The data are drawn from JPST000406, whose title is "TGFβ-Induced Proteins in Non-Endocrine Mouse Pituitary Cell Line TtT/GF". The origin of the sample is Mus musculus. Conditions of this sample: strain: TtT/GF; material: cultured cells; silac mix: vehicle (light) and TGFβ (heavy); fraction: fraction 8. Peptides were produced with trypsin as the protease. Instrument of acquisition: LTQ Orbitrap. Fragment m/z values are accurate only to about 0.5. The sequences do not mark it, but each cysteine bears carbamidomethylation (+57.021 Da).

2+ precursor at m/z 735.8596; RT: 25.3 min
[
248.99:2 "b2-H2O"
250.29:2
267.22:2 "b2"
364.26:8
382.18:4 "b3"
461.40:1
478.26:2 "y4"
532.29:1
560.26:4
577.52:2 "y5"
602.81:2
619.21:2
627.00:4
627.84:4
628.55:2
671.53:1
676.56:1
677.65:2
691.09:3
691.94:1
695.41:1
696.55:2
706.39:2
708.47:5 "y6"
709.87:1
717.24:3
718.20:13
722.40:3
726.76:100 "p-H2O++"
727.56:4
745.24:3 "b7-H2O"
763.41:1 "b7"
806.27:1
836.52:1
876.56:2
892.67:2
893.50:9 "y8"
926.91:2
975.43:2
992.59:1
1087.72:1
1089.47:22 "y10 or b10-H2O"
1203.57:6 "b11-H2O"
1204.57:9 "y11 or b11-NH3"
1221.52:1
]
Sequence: EHDPVGQMVNNPK(+6.02) (confidence 0.99)
PTMs: a heavy SILAC label on K13; Theoretical neutral mass: 1469.7028 Da; Precursor error: +1.2 ppm; Matched intensity: 67%; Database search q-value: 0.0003; Source protein: Exportin-2 (Cse1l, Q9ERK4); Location: 913-925; Taxon: Mus musculus; Residues whose order the peaks leave open: E1-H2, P4-V5, G6-Q7, N10-K13